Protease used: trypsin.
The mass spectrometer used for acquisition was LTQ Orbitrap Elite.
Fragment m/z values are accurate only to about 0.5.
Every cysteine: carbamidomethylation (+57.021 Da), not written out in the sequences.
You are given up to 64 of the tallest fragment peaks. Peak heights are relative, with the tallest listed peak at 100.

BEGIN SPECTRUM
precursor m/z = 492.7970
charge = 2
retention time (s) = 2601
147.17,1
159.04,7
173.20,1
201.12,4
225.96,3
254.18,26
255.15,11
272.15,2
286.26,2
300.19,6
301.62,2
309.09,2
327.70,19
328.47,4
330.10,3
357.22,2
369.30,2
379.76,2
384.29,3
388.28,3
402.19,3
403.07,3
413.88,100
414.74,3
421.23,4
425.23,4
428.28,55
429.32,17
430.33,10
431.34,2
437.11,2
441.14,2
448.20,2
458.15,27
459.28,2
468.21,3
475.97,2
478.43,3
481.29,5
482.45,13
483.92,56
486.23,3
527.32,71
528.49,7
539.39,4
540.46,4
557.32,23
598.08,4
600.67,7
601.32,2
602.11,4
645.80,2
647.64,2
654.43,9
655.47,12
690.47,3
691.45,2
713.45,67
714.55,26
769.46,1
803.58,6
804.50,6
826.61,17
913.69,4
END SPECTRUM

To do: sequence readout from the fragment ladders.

Neutral mass 983.579 Da (precursor m/z 492.7970, 2+).

y series, read from the C-terminus, beginning at water plus a proton (19.018):
y? 428.28: +409.26 = residues left unassigned
y? 527.32: +99.04 = V
y? 713.45: +186.13 = W
y? 826.61: +113.16 = L/I
y? 913.69: +87.08 = S
The last y ion falls 70.90 short of MH+, which corresponds to A

b series | from N-terminus | start H+ (1.007):
b? 272.15: +271.14 = possibly D + R (order not shown)
b? 458.15: +186.00 = W
b? 557.32: +99.17 = V
b? 654.43: +97.11 = P
Going from the last b ion to the whole peptide (MH+ minus water): 312.15 = tentatively R + R

So far the sequence reads ASLWVP(312.15 Da), with masses in place of the unread parts. Leu and Ile weigh the same, so both are written L.

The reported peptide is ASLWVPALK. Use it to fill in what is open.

312.15: ALK, 312.216 by calculation
Peptide mass: 983.580 Da (calculated).

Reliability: 99%
Matched peaks: 254.18 (b3-H2O), 272.15 (b3), 413.88 (y7++), 428.28 (y4), 429.32 (y4 isotope), 458.15 (b4), 459.28 (b4 isotope), 483.92 (precursor-H2O++), 527.32 (y5), 528.49 (y5 isotope), 539.39 (b5-H2O), 557.32 (b5), 654.43 (b6), 713.45 (y6), 714.55 (y6 isotope), 826.61 (y7), 913.69 (y8)